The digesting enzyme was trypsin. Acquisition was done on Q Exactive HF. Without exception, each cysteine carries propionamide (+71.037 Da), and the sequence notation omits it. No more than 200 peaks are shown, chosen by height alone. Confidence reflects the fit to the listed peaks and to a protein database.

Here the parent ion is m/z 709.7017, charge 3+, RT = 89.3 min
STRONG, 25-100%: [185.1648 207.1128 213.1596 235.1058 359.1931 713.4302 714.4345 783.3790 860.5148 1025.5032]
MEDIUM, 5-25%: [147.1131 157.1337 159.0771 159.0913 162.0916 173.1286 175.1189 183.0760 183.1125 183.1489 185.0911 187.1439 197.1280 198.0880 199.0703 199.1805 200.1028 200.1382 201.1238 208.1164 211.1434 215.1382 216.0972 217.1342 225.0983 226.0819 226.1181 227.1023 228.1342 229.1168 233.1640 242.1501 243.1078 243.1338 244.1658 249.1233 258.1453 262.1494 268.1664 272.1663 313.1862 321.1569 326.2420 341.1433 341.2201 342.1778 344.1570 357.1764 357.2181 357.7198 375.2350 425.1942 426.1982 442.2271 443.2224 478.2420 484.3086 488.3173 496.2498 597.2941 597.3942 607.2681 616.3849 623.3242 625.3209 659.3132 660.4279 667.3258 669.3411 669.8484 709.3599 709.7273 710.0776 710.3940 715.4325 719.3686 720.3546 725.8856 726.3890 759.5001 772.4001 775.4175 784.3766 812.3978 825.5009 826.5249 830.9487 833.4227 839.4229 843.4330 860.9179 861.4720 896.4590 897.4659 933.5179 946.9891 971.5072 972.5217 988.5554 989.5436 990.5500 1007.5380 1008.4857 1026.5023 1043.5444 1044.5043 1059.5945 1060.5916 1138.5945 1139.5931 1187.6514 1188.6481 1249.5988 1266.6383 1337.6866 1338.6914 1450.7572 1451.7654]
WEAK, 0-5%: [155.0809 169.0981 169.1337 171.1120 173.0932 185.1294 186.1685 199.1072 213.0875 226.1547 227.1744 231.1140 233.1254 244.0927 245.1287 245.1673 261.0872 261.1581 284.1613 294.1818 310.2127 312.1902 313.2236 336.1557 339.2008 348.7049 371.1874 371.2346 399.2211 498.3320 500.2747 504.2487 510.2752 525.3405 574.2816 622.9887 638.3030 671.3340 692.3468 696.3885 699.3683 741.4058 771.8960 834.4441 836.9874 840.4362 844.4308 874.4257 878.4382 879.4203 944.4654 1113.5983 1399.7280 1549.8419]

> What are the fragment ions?
ion	m/z
y1+	147.11
imm. W	159.09
a2+	207.11
a2+ isotope	208.12
b2+	235.11
internal LAQ	313.19
b3+	336.16
internal QVL	341.22
internal NQV	342.18
internal TNQ	344.16
y3+	359.19
internal WTH	425.19
internal AQIE	442.23
internal TNQV	443.22
y4-H2O+	478.24
y4+	496.25
y8-H2O++	504.25
y5+	597.29
y10-NH3++	625.32
b6-H2O+	659.31
y11++	669.34
y11++ isotope	669.85
y12++	725.89
y12++ isotope	726.39
b7-H2O+	772.40
y13++	775.42
y6+	783.38
y6+ isotope	784.38
y14-NH3++	830.95
b8-H2O+	843.43
b8-H2O+ isotope	844.43
y7-H2O+	878.44
y7-NH3+	879.42
y7+	896.46
y7+ isotope	897.47
y16++	946.99
b9-H2O+	971.51
y8-NH3+	1008.49
y8+	1025.50
y8+ isotope	1026.50
y9+	1138.59
y9+ isotope	1139.59
y10-NH3+	1249.60
y10+	1266.64
y11+	1337.69
y11+ isotope	1338.69
y12+	1450.76
y12+ isotope	1451.77
y13+	1549.84

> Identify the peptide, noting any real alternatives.
* SFTNQVLAQIELWTHPDK, secure

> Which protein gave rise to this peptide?
Adenosylhomocysteinase (AHCY, Q3MHL4), residues 361 to 378.

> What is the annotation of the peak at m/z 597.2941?
The peak at m/z 597.2941 is assigned to y5+, which represents the last 5 residues (THPDK), charge 1+.

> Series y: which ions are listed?
y1, y3, y4, y5, y6, y7, y8, y9, y10, y11, y12, y13 and y16.

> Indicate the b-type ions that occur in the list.
b2 and b3.